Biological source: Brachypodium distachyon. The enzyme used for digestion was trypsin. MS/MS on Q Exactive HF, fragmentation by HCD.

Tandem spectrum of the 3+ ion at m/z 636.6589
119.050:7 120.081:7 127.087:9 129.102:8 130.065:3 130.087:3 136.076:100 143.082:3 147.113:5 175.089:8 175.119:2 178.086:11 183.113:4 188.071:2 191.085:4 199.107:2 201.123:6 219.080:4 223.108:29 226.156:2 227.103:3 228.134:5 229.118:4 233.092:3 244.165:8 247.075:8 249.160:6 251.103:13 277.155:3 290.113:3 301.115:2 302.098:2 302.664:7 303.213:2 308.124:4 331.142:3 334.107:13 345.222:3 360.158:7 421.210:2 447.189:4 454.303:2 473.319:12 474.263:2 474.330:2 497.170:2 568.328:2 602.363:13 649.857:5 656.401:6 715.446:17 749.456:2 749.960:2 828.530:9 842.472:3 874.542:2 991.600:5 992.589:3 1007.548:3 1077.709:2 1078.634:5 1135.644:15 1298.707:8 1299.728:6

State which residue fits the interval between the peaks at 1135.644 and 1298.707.
Between the peaks lies a gap of 163.063, matching tyrosine (Y), for which the residue mass is 163.063.

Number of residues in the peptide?
Residue count: 16.

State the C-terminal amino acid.
Residue: lysine (K).

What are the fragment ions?
mz,ion
147.113,y1
303.213,y2
473.319,y4
602.363,y5
715.446,y6
828.530,y7
991.600,y8
1078.634,y9
1135.644,y10
568.328,y10 2+
1298.707,y11
649.857,y11 2+
251.103,b2
497.170,b4
129.102,y1-H2O
130.087,y1-NH3
233.092,b2-H2O
223.108,a2
191.085,int(SM-CO)
201.123,int(DL-CO)
219.080,int(SM)
229.118,int(DL)
247.075,int(MD)
249.160,int(LY-CO)
277.155,int(LY)
290.113,int(YGS-H2O)
308.124,int(YGS)
334.107,int(SMD)
360.158,int(MDL)
421.210,int(LYGS)
447.189,int(SMDL)
136.076,imm(Y)

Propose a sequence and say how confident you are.
1. YSMDLYGSYIIEGLRK, probability 0.99

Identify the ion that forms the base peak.
mz=136.076; ion=imm(Y); description=the immonium ion of tyrosine

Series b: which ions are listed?
b2 and b4.

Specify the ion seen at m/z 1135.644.
The m/z 1135.644 peak is y10, meaning the last 10 residues (GSYIIEGLRK), charge 1+.